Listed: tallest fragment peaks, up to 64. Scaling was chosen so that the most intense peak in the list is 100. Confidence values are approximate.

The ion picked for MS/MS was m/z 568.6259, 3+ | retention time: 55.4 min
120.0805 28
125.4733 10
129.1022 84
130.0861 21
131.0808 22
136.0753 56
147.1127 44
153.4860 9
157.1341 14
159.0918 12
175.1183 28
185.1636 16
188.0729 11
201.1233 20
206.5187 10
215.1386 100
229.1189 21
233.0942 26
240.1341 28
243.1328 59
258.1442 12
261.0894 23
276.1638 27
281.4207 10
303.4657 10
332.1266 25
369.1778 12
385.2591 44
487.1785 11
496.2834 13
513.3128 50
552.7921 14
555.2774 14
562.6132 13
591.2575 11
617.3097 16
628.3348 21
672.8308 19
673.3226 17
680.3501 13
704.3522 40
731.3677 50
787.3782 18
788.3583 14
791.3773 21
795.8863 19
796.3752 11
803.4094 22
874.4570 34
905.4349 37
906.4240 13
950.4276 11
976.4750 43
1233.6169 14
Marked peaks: 175.1183 (y1 +R) | 385.2591 (y3 +PL) | 513.3128 (y4 +Q) | 628.3348 (y5 +D) | 905.4349 (y7 +NY) | 976.4750 (y8 +A) | 552.7921 (y9(2+) +K) | 1233.6169 (y10 +E) | 617.3097 (y10(2+)) | 731.3677 (y12(2+) +VE) | 795.8863 (y13(2+) +E) | 243.1328 (b2 +LE) | 496.2834 (y4-NH3) | 672.8308 (y11-H2O(2+)) | 673.3226 (y11-NH3(2+)) | 787.3782 (y13-NH3(2+)) | 215.1386 (a2) | 562.6132 (precursor-H2O(3+)) | 201.1233 (internal-EV-CO) | 229.1189 (internal-EV) | 240.1341 (internal-EK-H2O) | 258.1442 (internal-EK) | 136.0753 (Imm-Y)
Candidates, best first:
  LEVEEKANYDQPLR, almost certain
Mods: none | Molecular formula: C74H118N20O26 | Calculated monoisotopic mass: 1702.8526 Da | Error: +1.9 ppm | Backbone bonds with an ion: 10 of 13 | Source protein: Methylase with RNA interaction domain (BATR1942_08940, A0ABM5LXW3) | Residues: 242-255 | Taxon: Bacillus atrophaeus | Measured neutral mass: 1702.856 Da

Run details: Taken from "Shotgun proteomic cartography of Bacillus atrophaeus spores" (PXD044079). Sample origin: Bacillus atrophaeus ATCC 9372. Sample conditions: strain: ATCC 9372; material: spores; extract: SDS-PAGE single band, trypsin digest. The sample was digested using trypsin. Recorded on Q Exactive HF.